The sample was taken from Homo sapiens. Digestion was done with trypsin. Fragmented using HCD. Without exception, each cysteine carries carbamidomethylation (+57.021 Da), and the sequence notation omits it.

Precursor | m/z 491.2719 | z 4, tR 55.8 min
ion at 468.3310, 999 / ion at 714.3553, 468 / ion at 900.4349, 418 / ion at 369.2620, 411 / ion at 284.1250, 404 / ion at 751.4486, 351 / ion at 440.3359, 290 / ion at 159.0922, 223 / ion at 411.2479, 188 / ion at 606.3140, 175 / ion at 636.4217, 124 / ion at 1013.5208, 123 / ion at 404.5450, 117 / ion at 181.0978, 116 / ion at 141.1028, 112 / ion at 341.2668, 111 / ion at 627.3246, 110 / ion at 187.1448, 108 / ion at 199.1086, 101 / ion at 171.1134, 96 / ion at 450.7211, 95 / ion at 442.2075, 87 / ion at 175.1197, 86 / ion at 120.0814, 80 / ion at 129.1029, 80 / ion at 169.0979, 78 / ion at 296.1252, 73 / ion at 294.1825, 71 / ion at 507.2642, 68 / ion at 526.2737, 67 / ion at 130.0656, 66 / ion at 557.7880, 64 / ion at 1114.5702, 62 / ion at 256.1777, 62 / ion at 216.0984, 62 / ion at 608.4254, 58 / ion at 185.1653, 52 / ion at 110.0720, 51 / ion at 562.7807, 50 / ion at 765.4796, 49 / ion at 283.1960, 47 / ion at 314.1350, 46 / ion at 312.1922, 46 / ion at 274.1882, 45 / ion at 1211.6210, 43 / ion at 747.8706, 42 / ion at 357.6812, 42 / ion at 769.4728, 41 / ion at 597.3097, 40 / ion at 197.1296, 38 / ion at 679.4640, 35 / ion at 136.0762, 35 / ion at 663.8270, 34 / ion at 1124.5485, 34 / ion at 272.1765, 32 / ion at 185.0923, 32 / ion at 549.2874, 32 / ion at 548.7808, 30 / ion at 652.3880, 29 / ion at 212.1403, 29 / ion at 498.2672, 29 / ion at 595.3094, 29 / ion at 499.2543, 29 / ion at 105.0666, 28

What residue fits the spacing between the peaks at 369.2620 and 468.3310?
They sit 99.0690 apart, and that matches valine (V) (residue mass 99.0684).

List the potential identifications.
1) RVIVPADPTLWSTDHVR (confidence 0.99)

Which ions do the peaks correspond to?
ion	m/z
b4	468.33
y6	714.36
y7	900.43
b3	369.26
PAD internal	284.13
b7	751.45
a4	440.34
imm(W)	159.09
y3	411.25
y10^2+	606.31
b6	636.42
y8	1013.52
y10^3+	404.55
PT-18 internal	181.10
PA-28 internal	141.10
a3	341.27
y5	627.32
PT internal	199.11
PT-28 internal	171.11
y7^2+	450.72
y7-17^2+	442.21
y1	175.12
PA internal	169.10
DPT-18 internal	296.13
PTL-18 internal	294.18
y8^2+	507.26
y4	526.27
y9^2+	557.79
y9	1114.57
b2	256.18
a6	608.43
imm(H)	110.07
b5^2+	283.20
DPT internal	314.14
PTL internal	312.19
y2	274.19
y10	1211.62
y13^2+	747.87
y6^2+	357.68
y10-18^2+	597.31
VP internal	197.13
y11^2+	663.83
y9-18^2+ isotope	549.29
y9-18^2+	548.78
PADPTL internal	595.31

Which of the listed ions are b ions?
b2, b3, b4, b5, b6 and b7.

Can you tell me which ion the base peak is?
The ion b4 accounts for m/z 468.3310: the first 4 residues (RVIV), charge 1+.